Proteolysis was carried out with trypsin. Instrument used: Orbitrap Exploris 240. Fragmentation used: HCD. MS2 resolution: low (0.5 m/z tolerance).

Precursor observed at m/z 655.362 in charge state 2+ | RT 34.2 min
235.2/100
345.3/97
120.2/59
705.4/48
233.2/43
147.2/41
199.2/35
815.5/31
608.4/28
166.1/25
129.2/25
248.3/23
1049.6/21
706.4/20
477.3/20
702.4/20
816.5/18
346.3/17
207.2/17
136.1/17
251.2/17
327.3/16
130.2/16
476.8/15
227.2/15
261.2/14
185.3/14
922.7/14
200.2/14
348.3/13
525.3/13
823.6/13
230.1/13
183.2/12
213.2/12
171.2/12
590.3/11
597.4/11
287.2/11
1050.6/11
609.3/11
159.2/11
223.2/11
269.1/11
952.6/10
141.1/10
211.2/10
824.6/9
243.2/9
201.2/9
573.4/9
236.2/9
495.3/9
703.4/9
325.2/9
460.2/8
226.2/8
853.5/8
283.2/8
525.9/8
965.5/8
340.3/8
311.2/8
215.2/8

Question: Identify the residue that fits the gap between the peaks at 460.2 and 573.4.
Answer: The residue matching the gap of 113.2 is leucine or isoleucine (L/I), residue mass 113.1.

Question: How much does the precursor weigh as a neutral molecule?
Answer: Neutral mass = 2 × (m/z − 1.00728) = 1308.709 Da.

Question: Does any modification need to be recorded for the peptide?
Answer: Nope.

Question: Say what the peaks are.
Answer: y1 (147.2), y2 (248.3), y3 (345.3), y4 (460.2), y5 (573.4), y5++ (287.2), y6 (702.4), y7 (815.5), y8 (952.6), y8++ (476.8), y9 (1049.6), y9++ (525.3), b2 (261.2), b4 (495.3), b5 (608.4), b8 (965.5), y1-H2O (129.2), y3-H2O (327.3), b2-H2O (243.2), b3-H2O (340.3), b4-H2O (477.3), b5-H2O (590.3), a2 (233.2), b5 13C (609.3), y6 13C (703.4), y7 13C (816.5), y9 13C (1050.6)

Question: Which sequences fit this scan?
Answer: FLPHIELDPTK
Confidence: 99%

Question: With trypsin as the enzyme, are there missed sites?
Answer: The peptide contains none.